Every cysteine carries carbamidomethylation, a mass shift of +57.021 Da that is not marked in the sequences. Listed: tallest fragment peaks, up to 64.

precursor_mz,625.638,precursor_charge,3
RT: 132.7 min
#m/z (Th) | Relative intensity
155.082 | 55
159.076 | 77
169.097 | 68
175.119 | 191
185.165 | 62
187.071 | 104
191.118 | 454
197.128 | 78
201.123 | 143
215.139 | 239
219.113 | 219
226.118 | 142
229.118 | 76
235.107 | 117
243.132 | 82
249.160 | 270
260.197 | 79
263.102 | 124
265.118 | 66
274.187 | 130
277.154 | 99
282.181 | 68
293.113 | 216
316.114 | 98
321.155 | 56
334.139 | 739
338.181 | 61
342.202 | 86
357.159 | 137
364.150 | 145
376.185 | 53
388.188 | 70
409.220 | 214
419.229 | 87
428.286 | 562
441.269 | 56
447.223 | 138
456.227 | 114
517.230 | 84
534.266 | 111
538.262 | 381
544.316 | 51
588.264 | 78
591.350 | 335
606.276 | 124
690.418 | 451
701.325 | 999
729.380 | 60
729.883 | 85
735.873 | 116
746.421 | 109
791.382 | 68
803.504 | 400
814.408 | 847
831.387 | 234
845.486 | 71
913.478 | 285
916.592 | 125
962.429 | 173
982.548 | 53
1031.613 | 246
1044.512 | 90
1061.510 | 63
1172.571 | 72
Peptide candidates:
1. EIYEAPGAMVLYEAYR: 0.99
Mods: none
Calculated mass: 1873.8920 Da
Explained intensity: 42%
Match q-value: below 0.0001
Species: Aquifex aeolicus
Precursor neutral mass: 1873.892 Da
Fragment matches: 175.119 y1, 338.181 y2, 409.220 y3, 538.262 y4, 701.325 y5, 814.408 y6, 913.478 y7, 1044.512 y8, 1172.571 y10, 243.132 b2, 606.276 b5, 831.387 b8, 962.429 b9, 321.155 y2-NH3, 388.188 b3-H2O, 517.230 b4-H2O, 588.264 b5-H2O, 215.139 a2, 226.118 int APG, 357.159 int PGAM, 364.150 int YEA, 456.227 int PGAMV
Likely co-fragmented peptide: LYEPDFEHVVIPFDR/3 at m/z 625.98, with 277.154 b2, 534.266 y4, 746.421 y6, 845.486 y7, 982.548 y8

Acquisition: Species: Aquifex aeolicus. Cells lysed, total soluble and membrane proteins solubilised in 5% SDS, trypsin digested on S-Trap micro columns; nano-LC C18 (EASY-spray) on Q Exactive Plus, top-10 data-dependent acquisition, Proteome Discoverer/Sequest search. Sample details: strain: VF5; material: cells; medium: SME mineral medium with thiosulfate under H2/CO2; time: late exponential phase; extract: total protein extract (5% SDS), S-Trap digestion. Protease: trypsin. Spectra were acquired by HCD fragmentation.